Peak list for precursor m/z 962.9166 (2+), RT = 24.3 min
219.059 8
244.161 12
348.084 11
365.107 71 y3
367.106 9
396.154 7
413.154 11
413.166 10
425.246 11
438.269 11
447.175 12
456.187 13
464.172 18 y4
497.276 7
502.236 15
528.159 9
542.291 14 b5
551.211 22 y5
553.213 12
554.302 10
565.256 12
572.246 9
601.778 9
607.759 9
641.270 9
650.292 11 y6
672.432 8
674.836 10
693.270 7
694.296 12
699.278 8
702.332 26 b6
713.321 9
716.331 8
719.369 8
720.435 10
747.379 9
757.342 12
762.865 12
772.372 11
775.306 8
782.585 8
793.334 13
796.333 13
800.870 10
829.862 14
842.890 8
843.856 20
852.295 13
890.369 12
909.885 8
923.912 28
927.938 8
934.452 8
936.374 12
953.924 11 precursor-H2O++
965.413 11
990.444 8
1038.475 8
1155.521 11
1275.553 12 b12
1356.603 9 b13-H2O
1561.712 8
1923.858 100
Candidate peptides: {"TIQQAC[Carbamidomethyl]ADTGTQVSVC[Carbamidomethyl]GE": "fairly confident"}
Molecular formula: C75H125N23O32S2 | Precursor mass error: -6.0 ppm | Share of listed intensity explained: 22% | Source protein: phosphoenolpyruvate--protein phosphotransferase (ptsP, A0A0H3C823) | Position in protein: 666-683 | Neutral mass: 1923.819 Da | Residues the ladder does not order: T1-A5, A7-Q12, C16-E18

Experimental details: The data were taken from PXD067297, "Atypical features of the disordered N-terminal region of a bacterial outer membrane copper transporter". The sample is from Caulobacter vibrioides NA1000. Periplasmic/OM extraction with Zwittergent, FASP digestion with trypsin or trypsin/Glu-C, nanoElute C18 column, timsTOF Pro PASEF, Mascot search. Proteolysis was carried out with trypsin. These spectra were measured on timsTOF Pro.